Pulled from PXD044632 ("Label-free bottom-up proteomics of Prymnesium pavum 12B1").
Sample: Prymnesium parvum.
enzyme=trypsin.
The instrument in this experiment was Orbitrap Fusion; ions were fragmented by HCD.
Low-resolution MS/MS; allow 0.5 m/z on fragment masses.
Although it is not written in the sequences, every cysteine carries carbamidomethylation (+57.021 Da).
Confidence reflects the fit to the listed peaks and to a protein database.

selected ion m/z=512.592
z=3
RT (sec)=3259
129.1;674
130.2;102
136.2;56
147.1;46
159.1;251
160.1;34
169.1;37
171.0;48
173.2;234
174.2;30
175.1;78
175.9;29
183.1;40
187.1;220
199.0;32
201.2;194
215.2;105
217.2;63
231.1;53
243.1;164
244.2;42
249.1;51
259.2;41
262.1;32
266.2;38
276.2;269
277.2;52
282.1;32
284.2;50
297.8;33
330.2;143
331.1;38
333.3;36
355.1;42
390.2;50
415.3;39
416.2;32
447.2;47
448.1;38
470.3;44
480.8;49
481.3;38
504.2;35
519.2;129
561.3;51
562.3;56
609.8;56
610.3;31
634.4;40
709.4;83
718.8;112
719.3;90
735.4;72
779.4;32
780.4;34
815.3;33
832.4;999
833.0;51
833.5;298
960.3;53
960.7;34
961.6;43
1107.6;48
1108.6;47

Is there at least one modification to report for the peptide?
No, none.

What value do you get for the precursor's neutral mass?
1534.754 Da = 3 × (m/z − 1.00728).

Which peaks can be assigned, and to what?
175.1 y1, 276.2 y2, 390.2 y3, 519.2 y4, 634.4 y5, 735.4 y6, 832.4 y7, 480.8 y8^2, 1107.6 y9, 718.8 y12^2, 187.1 b2, 215.2 b4^2, 259.2 y2-NH3, 815.3 y7-NH3, 169.1 b2-H2O, 159.1 a2

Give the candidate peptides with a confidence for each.
1. VSLEFKPTDENTR (99%)

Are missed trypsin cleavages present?
No missed cleavages.

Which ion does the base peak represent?
m/z 832.4, ion y7, the last 7 residues (PTDENTR), charge 1+.

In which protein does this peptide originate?
Ribokinase (AB1Y20_011753, A0AB34IJ21), residues 536 to 548.

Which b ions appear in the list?
b2 and b4.